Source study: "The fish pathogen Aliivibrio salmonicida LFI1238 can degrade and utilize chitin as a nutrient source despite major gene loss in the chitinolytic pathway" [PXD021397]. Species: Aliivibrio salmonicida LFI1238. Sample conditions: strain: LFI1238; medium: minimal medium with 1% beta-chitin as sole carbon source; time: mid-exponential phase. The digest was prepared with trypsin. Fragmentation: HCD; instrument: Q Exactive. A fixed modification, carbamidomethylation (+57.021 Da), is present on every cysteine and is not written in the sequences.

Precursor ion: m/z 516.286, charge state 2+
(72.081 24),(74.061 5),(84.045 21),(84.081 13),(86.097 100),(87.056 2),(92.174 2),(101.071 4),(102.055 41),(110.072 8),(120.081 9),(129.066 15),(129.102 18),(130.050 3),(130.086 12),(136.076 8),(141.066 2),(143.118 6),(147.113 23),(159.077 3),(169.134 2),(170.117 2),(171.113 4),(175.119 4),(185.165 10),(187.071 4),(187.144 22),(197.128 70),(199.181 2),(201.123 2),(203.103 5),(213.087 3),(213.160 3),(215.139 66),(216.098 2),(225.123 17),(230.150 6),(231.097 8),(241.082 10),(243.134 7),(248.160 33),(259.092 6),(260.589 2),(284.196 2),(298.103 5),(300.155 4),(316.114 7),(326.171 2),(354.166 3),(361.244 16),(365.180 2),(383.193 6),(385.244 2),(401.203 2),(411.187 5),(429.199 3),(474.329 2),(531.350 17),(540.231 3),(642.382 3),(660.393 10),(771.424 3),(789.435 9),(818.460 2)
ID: EIEEGLITK
Probability: 99%
Lower-ranked matches: none
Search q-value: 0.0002; Protein: DNA-directed RNA polymerase subunit omega (rpoZ, B6EPJ3); Location: 53-61; Protein's organism: Aliivibrio salmonicida
Fragment annotation:
147.11,y1+
248.16,y2+
361.24,y3+
474.33,y4+
531.35,y5+
660.39,y6+
789.44,y7+
243.13,b2+
129.10,y1-H2O+
130.09,y1-NH3+
230.15,y2-H2O+
642.38,y6-H2O+
771.42,y7-H2O+
225.12,b2-H2O+
354.17,b3-H2O+
540.23,b5-H2O+
102.06,a1+
215.14,a2+
143.12,GL-CO internal
159.08,EG-CO internal
171.11,GL internal
187.07,EG internal
231.10,EE-CO internal
241.08,EE-H2O internal
259.09,EE internal
284.20,GLI internal
298.10,EEG-H2O internal
300.16,EGL internal
316.11,EEG internal
385.24,GLIT internal
429.20,IEEG internal
74.06,immonium T
84.05,immonium E-H2O
84.08,immonium K-NH3
86.10,immonium L/I